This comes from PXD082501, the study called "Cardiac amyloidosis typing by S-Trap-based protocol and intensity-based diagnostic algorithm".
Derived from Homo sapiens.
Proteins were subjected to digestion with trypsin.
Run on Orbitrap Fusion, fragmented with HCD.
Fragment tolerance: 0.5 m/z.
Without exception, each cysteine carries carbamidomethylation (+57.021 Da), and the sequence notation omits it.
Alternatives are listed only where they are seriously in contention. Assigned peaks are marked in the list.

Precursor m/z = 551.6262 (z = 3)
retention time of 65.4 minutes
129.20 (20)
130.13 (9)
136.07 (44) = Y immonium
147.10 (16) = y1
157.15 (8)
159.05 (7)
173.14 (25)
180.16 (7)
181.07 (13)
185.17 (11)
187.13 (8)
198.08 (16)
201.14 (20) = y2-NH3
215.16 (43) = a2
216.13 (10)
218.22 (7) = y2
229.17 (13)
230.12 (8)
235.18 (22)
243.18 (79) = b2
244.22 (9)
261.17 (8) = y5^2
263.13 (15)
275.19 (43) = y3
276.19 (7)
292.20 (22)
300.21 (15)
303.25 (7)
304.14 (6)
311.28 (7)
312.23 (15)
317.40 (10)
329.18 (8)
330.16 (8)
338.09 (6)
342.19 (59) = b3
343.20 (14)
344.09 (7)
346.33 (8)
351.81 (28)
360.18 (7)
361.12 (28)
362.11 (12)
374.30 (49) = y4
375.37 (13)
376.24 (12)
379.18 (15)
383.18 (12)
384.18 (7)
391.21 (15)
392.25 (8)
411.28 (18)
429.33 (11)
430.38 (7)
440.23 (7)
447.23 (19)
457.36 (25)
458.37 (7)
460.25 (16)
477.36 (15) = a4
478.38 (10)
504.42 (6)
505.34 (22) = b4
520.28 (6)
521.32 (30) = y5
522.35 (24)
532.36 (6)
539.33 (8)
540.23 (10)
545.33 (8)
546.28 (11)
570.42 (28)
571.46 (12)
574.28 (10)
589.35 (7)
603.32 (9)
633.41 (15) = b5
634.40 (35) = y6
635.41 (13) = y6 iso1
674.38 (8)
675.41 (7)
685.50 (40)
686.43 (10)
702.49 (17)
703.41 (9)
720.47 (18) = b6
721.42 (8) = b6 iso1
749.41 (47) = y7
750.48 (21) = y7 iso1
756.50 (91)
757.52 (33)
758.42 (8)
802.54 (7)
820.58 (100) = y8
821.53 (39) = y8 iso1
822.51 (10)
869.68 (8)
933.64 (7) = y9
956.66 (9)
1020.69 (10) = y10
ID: LEVYQSIADLM[Oxidation]VGAK [near certain, 99%]
Mods: oxidation on M11
Molecular formula: C73H121N17O24S
Precursor mass error: +4.6 ppm
Share of listed intensity explained: 42%
Neutral mass: 1651.857 Da
Residues the ladder does not order: L1-E2